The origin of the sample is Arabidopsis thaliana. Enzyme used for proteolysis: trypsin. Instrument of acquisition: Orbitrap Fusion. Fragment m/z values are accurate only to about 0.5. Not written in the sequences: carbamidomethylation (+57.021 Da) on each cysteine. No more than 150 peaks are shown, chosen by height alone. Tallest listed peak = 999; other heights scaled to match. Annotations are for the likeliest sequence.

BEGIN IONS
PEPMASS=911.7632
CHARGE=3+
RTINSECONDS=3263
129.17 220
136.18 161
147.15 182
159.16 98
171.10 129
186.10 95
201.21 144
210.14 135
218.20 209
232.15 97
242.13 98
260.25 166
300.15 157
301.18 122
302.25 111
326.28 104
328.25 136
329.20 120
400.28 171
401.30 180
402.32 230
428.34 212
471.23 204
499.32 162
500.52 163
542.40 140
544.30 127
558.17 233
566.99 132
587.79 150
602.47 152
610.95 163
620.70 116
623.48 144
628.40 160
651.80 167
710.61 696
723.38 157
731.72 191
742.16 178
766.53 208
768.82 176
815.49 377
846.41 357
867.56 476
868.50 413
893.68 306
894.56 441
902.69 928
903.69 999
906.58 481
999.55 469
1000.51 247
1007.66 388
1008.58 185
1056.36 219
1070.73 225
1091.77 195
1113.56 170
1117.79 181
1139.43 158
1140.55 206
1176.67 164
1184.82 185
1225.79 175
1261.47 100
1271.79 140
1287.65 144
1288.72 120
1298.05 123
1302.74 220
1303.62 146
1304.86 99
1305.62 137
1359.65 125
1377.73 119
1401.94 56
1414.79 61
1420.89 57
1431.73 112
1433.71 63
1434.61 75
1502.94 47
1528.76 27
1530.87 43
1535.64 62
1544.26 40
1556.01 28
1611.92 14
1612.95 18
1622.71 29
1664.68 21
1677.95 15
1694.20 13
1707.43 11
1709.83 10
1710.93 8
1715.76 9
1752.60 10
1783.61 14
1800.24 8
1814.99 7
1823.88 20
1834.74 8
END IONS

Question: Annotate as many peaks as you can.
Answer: [(147.15, "y1+ +K"), (218.20, "y2+ +A"), (402.32, "y4+ +AI"), (815.49, "y8+"), (999.55, "y10+ +AI"), (500.52, "y10++"), (1070.73, "y11+ +A"), (1184.82, "y12+ +N"), (1271.79, "y13+ +S"), (1431.73, "y14+ +C"), (1502.94, "y15+ +A"), (902.69, "y18++ +DSV"), (186.10, "b2+ +NA"), (566.99, "b10++"), (1302.74, "b12+ +VA"), (651.80, "b12++"), (731.72, "b13++ +C"), (867.56, "b16++ +SNA"), (903.69, "b17++ +A"), (129.17, "y1-H2O+"), (201.21, "y2-NH3+"), (1414.79, "y14-NH3+"), (893.68, "y18-H2O++"), (766.53, "b14-H2O++"), (894.56, "b17-H2O++"), (1434.61, "a13+"), (136.18, "imm. Y"), (1000.51, "y10+ 13C"), (1303.62, "b12+ 13C")]

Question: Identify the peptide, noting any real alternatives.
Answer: NAVYHQGCDSVACSNAAIDQAVAIAK
Conf.: high, 99%
Lower-ranked matches: nothing close

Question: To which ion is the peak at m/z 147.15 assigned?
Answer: Peak at m/z 147.15, assigned y1+: the last residue (K), charge 1+.

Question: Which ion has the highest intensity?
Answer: You are looking at b17++ at m/z 903.69, which corresponds to the first 17 residues (NAVYHQGCDSVACSNAA), charge 2+.

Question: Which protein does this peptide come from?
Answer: Probable beta-D-xylosidase 7 (BXL7, Q9SGZ5), residues 455 to 480; the same sequence is also encoded elsewhere (other genes: 2).